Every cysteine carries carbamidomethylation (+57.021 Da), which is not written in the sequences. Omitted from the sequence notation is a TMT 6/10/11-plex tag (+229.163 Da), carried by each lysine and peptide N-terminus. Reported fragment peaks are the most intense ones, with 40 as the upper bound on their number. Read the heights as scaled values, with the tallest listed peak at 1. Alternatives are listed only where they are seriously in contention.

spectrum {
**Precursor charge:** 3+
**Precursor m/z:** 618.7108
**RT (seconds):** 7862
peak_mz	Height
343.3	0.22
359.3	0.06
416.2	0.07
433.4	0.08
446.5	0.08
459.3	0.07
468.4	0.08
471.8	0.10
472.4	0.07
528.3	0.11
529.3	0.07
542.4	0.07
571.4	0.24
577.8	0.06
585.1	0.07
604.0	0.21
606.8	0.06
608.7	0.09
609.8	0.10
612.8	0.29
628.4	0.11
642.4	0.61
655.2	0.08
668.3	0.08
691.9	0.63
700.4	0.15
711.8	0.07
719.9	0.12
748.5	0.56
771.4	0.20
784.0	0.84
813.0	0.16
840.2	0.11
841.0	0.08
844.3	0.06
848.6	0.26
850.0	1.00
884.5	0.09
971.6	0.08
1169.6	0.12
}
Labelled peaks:
359.3: y3 +ALR
472.4: y4 +L
571.4: y5 +V
700.4: y6 +E
771.4: y7 +A
884.5: y8 +L
971.6: y9 +S
1169.6: y11 +PT
719.9: y13++ +IR
416.2: b1 +W
343.3: b3++ +IR
542.4: b7++
577.8: b8++ +A
642.4: b9++ +E
691.9: b10++ +V
748.5: b11++ +L
784.0: b12++ +A
668.3: b3-NH3
612.8: p-H2O+++
Sequence: WIRPTSLAEVLALR - very high, 99%
Elemental formula: C83[13C]4H145N22[15N]O21 | Monoisotopic mass: 1853.1090 Da | Mass error: +0.9 ppm | Intensity explained: 60% | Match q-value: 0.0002 | Protein match: Xanthine dehydrogenase (PAPYR_3035, A0ABQ8USU5) | Measured neutral mass: 1853.111 Da

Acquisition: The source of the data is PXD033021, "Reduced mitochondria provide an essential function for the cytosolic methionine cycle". The specimen is from Paratrimastix pyriformis. The proteins underwent trypsin digestion. MS2 spectra: CID, acquired on Orbitrap Fusion. Expect fragment mass errors of up to 0.5 m/z.